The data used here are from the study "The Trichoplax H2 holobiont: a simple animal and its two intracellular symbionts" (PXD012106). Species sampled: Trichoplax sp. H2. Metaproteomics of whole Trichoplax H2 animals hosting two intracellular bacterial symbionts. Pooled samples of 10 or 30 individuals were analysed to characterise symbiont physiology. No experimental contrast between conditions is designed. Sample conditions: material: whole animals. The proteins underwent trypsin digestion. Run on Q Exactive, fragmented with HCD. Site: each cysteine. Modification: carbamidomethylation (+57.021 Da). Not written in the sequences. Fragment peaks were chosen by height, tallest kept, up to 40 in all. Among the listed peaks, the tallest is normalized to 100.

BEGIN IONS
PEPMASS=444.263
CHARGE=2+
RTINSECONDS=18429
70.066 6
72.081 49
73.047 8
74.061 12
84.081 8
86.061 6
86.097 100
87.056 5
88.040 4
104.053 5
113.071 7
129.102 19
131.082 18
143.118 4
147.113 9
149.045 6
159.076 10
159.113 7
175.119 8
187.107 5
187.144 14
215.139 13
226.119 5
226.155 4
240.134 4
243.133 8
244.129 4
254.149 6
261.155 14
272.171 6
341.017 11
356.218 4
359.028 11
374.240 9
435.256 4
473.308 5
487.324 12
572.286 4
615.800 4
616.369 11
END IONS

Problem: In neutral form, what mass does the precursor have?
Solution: The neutral mass is 886.511 Da, from (m/z − 1.00728) × 2.

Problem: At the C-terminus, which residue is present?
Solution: Residue: lysine (K).

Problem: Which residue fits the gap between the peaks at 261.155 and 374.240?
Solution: The peaks are 113.085 apart, matching leucine or isoleucine (L/I) with residue mass 113.084.

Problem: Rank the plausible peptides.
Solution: GTIEILNK (very strong)

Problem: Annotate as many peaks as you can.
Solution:
  74.06 imm(T)
  84.08 imm(K-NH3)
  86.10 imm(L/I)
  87.06 imm(N)
  129.10 y1-H2O
  131.08 a2
  147.11 y1
  159.08 b2
  187.14 TI-CO internal
  215.14 TI internal
  243.13 IE internal
  244.13 y2-NH3
  254.15 b3-H2O
  261.16 y2
  356.22 IEI internal
  374.24 y3
  435.26 p-H2O²⁺
  487.32 y4
  616.37 y5

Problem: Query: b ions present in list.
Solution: b2.

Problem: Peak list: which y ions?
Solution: y1, y2, y3, y4 and y5.

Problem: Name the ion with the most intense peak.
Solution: mz=86.097; ion=imm(L/I); description=the immonium ion of leucine or isoleucine